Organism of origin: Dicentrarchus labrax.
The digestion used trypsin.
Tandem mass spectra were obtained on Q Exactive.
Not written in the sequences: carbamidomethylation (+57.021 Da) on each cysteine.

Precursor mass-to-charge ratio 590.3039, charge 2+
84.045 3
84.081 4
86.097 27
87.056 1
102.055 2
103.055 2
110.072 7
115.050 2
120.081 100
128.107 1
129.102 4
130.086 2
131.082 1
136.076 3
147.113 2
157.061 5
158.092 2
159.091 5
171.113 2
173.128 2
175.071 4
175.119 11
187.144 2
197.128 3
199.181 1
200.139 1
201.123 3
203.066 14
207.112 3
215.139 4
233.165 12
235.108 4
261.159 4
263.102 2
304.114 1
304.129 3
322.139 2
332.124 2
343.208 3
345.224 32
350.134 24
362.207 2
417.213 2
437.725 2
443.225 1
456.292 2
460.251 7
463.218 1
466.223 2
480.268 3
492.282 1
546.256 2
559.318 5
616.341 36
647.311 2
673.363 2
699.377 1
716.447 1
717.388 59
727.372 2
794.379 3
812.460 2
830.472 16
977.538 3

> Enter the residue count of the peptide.
11 amino acid residues.

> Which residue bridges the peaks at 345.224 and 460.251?
A gap of 115.027 fits aspartate (D), residue mass 115.027.

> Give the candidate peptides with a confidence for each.
SDFLTGVDGIR
Assignment confidence: confident, 99%

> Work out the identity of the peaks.
175.119  y1
345.224  y3
460.251  y4
559.318  y5
616.341  y6
717.388  y7
830.472  y8
977.538  y9
203.066  b2
350.134  b3
463.218  b4
158.092  y1-17
443.225  y4-17
699.377  y7-18
812.460  y8-18
480.268  y9-18^2
332.124  b3-18
546.256  b5-18
175.071  a2
322.139  a3
171.113  GI internal
187.144  LT-28 internal
197.128  LT-18 internal
215.139  LT internal
233.165  FL-28 internal
235.108  DF-28 internal
261.159  FL internal
263.102  DF internal
362.207  FLT internal
86.097  imm. L/I
120.081  imm. F

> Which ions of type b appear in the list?
b2, b3 and b4.

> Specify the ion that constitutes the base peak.
Assignment for m/z 120.081: imm. F, i.e. the immonium ion of phenylalanine.

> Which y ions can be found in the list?
y1, y3, y4, y5, y6, y7, y8 and y9.

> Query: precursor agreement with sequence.
Calculation gives m/z 590.3039, hence an error of +0.1 ppm.